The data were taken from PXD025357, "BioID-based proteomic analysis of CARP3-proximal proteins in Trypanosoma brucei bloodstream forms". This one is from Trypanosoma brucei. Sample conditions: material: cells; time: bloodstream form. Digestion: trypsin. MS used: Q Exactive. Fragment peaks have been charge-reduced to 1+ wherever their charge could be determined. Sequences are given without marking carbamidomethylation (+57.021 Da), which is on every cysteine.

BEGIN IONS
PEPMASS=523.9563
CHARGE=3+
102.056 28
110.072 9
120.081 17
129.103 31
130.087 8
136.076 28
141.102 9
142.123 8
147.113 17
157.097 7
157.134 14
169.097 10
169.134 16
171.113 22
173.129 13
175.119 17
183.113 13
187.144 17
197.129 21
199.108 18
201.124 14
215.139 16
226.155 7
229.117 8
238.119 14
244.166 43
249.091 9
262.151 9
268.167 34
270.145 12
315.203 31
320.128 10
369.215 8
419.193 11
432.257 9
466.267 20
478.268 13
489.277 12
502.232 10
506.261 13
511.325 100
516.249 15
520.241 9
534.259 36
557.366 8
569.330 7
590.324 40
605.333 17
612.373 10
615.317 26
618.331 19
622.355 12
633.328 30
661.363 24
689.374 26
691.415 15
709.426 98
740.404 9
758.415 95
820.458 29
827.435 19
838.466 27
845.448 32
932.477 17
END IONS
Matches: {"LTATM(ox)VVEPTPVAPK": "99%"}
Modifications: oxidation on M5
Monoisotopic mass: 1568.8484 Da
Precursor error: -0.8 ppm
Share of listed intensity explained: 61%
Bonds covered: 10 of 14
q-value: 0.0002
Protein: Cilia- and flagella-associated protein 36 (Tb10.70.1130, Q38B23)
Order not fixed by the main ion series: L1-T2, A3-M5, P11-V12
Assignments:
y1 147.113
y2 244.166
y3 315.203
y5 511.325
y6 612.373
y7 709.426
y8 838.466
b2 215.139
b5 534.259
b6 633.328
y1-H2O 129.103
y1-NH3 130.087
y2-H2O 226.155
y7-H2O 691.415
y8-H2O 820.458
b2-H2O 197.129
b3-H2O 268.167
b4-H2O 369.215
b5-H2O 516.249
b6-CH4SO 569.330
b6-H2O 615.317
a2 187.144
a5 506.261
a6 605.333
int AP-CO 141.102
int AP 169.097
int VA 171.113
int PT 199.108
int VE-CO 201.124
int VE 229.117
int TM(ox) 249.091
int ATM(ox) 320.128
int ATM(ox)V 419.193
int PTPVA 466.267
imm E 102.056